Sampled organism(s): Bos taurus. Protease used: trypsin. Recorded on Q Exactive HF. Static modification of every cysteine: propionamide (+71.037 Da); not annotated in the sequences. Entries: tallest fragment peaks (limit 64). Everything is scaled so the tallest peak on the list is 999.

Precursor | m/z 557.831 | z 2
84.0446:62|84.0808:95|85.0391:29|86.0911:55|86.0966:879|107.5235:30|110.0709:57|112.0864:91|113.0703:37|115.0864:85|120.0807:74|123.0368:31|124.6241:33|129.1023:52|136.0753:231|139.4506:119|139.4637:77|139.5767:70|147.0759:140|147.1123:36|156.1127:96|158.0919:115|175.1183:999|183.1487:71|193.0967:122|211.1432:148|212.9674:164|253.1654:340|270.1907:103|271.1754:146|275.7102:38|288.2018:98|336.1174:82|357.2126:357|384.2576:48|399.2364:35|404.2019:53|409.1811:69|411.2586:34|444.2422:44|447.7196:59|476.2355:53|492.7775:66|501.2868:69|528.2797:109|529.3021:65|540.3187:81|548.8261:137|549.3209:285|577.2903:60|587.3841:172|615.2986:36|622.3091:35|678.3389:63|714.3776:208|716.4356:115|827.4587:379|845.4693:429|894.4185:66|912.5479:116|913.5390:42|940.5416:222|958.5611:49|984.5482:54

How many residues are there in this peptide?
9 residues long.

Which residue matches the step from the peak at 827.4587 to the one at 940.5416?
The interval measures 113.0829 and matches leucine or isoleucine (L/I), residue mass 113.0841.

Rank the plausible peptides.
IREESVLLR
Match confidence: 99%

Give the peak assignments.
175.1183 [y1], 288.2018 [y2], 587.3841 [y5], 716.4356 [y6], 845.4693 [y7], 501.2868 [y8²⁺], 270.1907 [b2], 399.2364 [b3], 528.2797 [b4], 615.2986 [b5], 714.3776 [b6], 827.4587 [b7], 940.5416 [b8], 158.0919 [y1-NH3], 271.1754 [y2-NH3], 384.2576 [y3-NH3], 984.5482 [y8-NH3], 492.7775 [y8-NH3²⁺], 253.1654 [b2-NH3], 912.5479 [a8], 548.8261 [p-H2O²⁺], 549.3209 [p-NH3²⁺], 84.0446 [imm. E-H2O], 86.0966 [imm. L/I], 112.0864 [imm. R-NH3]

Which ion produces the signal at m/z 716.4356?
m/z 716.4356 represents y6, namely the last 6 residues (ESVLLR), charge 1+.

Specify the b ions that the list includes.
b2, b3, b4, b5, b6, b7 and b8.

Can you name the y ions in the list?
y1, y2, y5, y6, y7 and y8.

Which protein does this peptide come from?
Guanidino acid hydrolase, mitochondrial (AGMAT, A0A3Q1N858), residues 106 to 114.